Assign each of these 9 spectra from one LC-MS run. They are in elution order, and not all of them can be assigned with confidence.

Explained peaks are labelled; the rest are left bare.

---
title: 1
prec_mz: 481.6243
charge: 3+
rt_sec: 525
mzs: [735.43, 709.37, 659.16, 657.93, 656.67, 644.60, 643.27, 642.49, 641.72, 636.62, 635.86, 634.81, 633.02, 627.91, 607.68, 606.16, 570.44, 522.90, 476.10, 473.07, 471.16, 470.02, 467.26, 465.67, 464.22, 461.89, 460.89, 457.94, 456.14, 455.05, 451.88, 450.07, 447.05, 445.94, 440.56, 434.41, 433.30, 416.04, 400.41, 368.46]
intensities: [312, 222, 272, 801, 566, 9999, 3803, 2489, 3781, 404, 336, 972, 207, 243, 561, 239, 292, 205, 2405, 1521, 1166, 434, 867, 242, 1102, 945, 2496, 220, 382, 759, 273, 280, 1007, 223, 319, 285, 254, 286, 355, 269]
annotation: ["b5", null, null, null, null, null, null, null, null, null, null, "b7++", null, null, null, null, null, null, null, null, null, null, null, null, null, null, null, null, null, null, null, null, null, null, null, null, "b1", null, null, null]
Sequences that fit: {"(tmtpro)-QSASGTK(tmtpro)R": "90%"}
Elemental formula: C48[13C]14H109N15[15N]4O19 | Precursor error: +0.9 ppm | Explained intensity: 4% | Cleavages seen: 3 of 7 | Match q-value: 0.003

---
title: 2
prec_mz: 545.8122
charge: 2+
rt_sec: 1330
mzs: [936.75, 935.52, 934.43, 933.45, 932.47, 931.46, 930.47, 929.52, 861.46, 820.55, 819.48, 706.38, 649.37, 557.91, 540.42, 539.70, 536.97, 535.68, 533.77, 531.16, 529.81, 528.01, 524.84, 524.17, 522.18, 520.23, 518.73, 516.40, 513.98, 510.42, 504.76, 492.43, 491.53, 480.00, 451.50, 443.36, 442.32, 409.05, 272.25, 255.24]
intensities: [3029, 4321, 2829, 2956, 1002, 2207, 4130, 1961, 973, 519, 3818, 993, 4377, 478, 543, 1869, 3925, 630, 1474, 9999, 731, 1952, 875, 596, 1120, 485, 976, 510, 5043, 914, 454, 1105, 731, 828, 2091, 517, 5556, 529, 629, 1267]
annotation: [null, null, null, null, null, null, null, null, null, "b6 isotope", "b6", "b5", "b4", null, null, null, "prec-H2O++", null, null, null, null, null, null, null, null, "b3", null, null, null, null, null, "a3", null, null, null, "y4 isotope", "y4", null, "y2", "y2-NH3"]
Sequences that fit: {"(tmtpro)-GASEGLPR": "90%"}
Elemental formula: C40[13C]7H80N12[15N]2O15 | Precursor error: -0.4 ppm | Explained intensity: 29% | Cleavages seen: 4 of 7 | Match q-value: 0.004 | Organism: Homo sapiens

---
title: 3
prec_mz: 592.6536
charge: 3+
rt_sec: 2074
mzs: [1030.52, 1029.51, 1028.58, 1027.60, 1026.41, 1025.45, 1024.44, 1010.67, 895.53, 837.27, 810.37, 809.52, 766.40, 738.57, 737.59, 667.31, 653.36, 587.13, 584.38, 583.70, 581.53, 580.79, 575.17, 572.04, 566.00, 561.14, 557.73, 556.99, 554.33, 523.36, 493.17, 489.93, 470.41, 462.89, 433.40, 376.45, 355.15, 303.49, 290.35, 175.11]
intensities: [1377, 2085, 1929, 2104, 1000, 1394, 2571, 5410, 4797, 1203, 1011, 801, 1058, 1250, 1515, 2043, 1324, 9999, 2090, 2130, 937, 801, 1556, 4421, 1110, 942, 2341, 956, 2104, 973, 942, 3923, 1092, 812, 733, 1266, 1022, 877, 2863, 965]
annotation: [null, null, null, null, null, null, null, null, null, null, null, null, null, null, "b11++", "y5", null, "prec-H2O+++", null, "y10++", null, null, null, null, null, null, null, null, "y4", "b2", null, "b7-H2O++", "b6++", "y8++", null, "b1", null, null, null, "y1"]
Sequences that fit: {"(tmtpro)-AFSQNSGLINHQR": "99%"}
Elemental formula: C70[13C]7H123N23[15N]2O23 | Precursor error: -0.5 ppm | Explained intensity: 35% | Cleavages seen: 9 of 12 | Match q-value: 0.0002 | Organism: Homo sapiens

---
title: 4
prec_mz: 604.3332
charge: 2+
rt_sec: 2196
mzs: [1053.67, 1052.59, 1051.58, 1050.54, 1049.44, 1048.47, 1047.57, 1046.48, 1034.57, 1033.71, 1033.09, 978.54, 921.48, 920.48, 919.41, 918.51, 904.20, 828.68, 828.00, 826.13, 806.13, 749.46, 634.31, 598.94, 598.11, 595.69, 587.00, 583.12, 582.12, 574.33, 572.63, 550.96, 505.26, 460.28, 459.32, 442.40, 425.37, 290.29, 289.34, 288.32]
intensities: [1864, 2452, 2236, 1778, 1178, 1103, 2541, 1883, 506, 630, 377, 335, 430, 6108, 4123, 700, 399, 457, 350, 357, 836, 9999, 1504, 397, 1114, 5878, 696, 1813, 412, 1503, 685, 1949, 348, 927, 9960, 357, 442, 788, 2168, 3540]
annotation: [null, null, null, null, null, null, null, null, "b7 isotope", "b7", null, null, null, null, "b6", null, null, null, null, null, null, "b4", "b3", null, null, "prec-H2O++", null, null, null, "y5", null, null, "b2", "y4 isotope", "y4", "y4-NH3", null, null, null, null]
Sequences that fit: {"(tmtpro)-SLEDGLNR": "99%"}
Elemental formula: C44[13C]7H87N13[15N]2O18 | Precursor error: -0.9 ppm | Explained intensity: 48% | Cleavages seen: 5 of 7 | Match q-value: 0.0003

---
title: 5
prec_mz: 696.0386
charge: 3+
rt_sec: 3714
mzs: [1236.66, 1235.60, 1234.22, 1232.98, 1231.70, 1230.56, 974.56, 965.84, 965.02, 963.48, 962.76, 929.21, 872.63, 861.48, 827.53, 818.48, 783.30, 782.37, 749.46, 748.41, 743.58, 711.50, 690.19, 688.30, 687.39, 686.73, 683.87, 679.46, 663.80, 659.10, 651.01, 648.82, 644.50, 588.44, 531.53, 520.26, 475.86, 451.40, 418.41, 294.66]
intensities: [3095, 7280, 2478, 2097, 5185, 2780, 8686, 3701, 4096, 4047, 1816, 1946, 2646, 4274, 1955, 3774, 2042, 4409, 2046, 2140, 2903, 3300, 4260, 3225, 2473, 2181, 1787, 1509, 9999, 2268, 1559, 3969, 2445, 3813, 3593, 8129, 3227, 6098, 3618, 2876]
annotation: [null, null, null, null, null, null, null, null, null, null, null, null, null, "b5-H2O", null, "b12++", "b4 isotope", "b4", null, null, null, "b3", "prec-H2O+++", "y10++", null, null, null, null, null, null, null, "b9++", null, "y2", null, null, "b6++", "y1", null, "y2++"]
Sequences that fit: {"(tmtpro)-YQDAPAAQFMAHK(tmtpro)": "90%"}
Elemental formula: C82[13C]14H146N20[15N]4O25S | Precursor error: -1.1 ppm | Explained intensity: 31% | Cleavages seen: 6 of 12 | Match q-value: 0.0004 | Organism: Homo sapiens

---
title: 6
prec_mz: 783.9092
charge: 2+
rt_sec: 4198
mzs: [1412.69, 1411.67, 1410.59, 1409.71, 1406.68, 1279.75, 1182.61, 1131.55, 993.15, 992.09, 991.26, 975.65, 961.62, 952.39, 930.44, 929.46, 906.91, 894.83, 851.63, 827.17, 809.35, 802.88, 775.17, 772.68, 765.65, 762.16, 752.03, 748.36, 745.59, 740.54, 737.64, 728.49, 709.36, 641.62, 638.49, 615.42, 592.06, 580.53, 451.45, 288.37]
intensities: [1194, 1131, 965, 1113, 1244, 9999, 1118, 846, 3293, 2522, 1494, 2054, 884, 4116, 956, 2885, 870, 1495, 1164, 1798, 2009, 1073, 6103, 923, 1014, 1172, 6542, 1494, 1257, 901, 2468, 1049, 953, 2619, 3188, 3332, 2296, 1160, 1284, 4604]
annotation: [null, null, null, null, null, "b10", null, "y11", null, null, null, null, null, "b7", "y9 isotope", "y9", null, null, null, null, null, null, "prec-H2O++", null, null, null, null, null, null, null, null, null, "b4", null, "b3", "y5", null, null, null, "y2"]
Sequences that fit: {"(tmtpro)-MSDAAGDIVDIR": "90%"}
Elemental formula: C59[13C]7H112N16[15N]2O23S | Precursor error: -0.4 ppm | Explained intensity: 43% | Cleavages seen: 5 of 11 | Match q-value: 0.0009 | Organism: Homo sapiens

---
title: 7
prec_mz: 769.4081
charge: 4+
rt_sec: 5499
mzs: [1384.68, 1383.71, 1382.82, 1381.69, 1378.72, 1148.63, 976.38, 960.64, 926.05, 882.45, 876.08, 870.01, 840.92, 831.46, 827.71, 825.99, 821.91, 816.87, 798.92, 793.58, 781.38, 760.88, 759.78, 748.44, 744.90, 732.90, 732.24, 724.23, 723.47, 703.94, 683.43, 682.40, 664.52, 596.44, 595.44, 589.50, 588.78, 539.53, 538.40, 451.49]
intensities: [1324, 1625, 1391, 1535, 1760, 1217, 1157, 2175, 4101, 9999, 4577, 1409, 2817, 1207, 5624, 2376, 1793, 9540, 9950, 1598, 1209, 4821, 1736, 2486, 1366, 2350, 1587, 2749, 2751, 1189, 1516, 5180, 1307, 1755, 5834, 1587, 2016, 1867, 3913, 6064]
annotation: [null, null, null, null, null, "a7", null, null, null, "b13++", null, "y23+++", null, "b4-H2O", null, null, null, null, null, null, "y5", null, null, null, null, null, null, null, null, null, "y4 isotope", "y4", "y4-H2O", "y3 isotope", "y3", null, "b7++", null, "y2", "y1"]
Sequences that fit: {"(tmtpro)-YEHDDIVSTVSVLSSGTQAVSGSK(tmtpro)": "90%"}
Elemental formula: C120[13C]14H218N30[15N]4O47 | Precursor error: -1.0 ppm | Explained intensity: 35% | Cleavages seen: 8 of 23 | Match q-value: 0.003 | Organism: Homo sapiens

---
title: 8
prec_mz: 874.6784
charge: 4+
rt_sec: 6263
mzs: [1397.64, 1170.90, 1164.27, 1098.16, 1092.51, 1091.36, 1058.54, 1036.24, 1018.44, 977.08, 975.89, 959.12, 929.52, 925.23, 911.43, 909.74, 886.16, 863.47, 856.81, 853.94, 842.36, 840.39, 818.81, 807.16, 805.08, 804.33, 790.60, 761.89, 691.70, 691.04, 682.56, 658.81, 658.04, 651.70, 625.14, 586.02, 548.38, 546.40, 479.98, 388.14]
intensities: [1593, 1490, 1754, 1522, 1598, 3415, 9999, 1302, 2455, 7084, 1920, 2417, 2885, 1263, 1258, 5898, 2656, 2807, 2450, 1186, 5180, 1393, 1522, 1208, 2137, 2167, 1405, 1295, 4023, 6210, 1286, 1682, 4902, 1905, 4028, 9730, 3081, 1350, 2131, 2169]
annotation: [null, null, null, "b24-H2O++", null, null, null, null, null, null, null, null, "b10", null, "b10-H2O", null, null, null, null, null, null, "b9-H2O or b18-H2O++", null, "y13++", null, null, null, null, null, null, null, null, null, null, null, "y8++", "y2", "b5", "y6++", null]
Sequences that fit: {"(ac)-AALM(ox)TPGTGAPPAPGDFSGEGSQGLPDPSPEPK(tmtpro)": "60%"}

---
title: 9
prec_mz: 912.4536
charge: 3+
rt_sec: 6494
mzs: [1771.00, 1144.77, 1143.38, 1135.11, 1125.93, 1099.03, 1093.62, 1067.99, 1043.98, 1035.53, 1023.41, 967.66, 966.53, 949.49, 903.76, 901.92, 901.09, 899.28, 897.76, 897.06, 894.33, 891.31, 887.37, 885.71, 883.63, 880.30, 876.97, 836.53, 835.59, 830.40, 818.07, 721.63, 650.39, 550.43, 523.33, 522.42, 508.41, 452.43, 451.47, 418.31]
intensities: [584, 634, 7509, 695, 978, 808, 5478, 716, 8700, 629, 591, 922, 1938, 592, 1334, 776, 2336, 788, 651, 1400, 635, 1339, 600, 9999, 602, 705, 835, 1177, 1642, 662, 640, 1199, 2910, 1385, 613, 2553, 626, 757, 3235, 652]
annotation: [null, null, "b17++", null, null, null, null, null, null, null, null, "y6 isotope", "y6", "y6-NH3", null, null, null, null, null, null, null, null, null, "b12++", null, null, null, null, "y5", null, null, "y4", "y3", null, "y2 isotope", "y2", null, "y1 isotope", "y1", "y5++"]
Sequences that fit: {"(tmtpro)-SVNEVM(ox)EWM(ox)NNVMNAQAK(tmtpro)": "85%"}
Elemental formula: C103[13C]14H189N27[15N]4O37S3 | Precursor error: +0.6 ppm | Explained intensity: 49% | Cleavages seen: 6 of 17 | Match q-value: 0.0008 | Organism: Homo sapiens

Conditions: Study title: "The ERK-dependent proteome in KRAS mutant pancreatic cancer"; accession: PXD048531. This sample is of Homo sapiens origin. The protease used was trypsin. Spectra were acquired by CID fragmentation; the instrument was Orbitrap Fusion Lumos. Fragment masses are of low resolution, good to about 0.5 m/z.